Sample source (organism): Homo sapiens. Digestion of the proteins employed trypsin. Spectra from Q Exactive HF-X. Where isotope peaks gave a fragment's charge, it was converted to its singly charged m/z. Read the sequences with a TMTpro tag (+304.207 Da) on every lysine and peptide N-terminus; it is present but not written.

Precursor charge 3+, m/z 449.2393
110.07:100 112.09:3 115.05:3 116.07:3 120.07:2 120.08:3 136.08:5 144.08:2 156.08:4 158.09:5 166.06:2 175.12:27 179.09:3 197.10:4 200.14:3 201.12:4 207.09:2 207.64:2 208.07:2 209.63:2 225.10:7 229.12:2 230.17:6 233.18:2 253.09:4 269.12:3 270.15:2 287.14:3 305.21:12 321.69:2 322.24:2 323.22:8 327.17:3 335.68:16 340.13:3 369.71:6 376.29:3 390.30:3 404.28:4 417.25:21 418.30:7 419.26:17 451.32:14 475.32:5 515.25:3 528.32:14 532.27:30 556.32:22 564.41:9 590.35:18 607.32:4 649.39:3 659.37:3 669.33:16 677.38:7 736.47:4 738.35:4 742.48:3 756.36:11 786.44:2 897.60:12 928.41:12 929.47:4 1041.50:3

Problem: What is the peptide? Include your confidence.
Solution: LGDSHDLQ(+0.98)R
P(correct): 99%

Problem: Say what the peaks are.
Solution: immonium H (110.07); y4 (532.27); y1 (175.12); y3 (417.25); b3 (590.35); y5 (669.33); y8 (928.41); tag ion (305.21); y6 (756.36); int(SH) (225.10); b4 (677.38); b1 (418.30); b2 (475.32); y1-17 (158.09); b6 (929.47); int(SH-28) (197.10); int(DL-28) (201.12); int(HD) (253.09); y6-18 (738.35); y2-17 (287.14); a4 (649.39); immonium R-17 (112.09); b4-18 (659.37); y4-17 (515.25); int(DSH) (340.13); a1 (390.30); int(DL) (229.12); int(SH-18) (207.09)

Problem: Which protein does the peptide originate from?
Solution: Spectrin alpha chain, non-erythrocytic 1 (SPTAN1, Q13813), residues 1335 to 1343.

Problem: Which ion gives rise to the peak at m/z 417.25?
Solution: m/z 417.25 is assigned as y3, that is, the last 3 residues (LQR), charge 1+.